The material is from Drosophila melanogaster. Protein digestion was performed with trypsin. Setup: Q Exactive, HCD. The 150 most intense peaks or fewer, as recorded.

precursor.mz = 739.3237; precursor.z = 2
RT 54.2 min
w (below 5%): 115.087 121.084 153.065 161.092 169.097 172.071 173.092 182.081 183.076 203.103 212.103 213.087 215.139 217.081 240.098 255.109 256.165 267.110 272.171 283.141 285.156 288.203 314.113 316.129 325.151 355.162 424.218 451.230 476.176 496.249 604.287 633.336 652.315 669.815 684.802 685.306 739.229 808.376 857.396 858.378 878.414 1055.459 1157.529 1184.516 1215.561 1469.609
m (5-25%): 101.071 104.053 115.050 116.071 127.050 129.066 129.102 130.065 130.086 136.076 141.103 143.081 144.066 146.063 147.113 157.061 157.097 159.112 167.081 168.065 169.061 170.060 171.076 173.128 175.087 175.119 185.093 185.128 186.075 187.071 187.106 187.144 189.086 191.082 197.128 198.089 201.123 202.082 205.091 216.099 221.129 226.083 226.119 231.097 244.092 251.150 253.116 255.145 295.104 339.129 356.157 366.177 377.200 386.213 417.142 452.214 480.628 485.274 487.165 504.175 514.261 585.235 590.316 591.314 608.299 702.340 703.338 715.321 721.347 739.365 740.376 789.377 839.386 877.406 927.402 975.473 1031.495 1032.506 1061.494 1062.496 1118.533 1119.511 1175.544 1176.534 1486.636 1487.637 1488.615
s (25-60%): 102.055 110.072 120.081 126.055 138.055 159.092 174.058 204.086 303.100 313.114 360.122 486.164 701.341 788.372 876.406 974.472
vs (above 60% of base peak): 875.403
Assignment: [Acetyl]-MEGGSVSSPSMGGPR
Estimated confidence: 0.99
Mods: acetylation on the N-terminus; Elemental formula: C58H96N18O23S2; Precursor error: -0.6 ppm; Share of listed intensity explained: 39%; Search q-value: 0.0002; Species: Drosophila melanogaster; Neutral mass: 1476.633 Da; Residues the ladder does not order: S10-M11
What each peak is: 175.119 y1; 272.171 y2; 386.213 y4; 604.287 y6; 701.341 y7; 788.372 y8; 875.403 y9; 974.472 y10; 1061.494 y11; 1118.533 y12; 1175.544 y13; 174.058 b1; 303.100 b2; 360.122 b3; 417.142 b4; 504.175 b5; 255.145 y2-NH3; 857.396 y9-H2O; 858.378 y9-NH3; 1157.529 y13-H2O; 486.164 b5-H2O; 585.235 b6-H2O; 146.063 a1; 202.082 int GGS; 212.103 int GGP; 226.083 int EGG-H2O; 244.092 int EGG; 102.055 immonium E; 104.053 immonium M; 487.165 b5-H2O isotope; 702.340 y7 isotope; 703.338 y7 2nd isotope; 789.377 y8 isotope; 876.406 y9 isotope; 877.406 y9 2nd isotope; 878.414 y9 3rd isotope; 975.473 y10 isotope; 1062.496 y11 isotope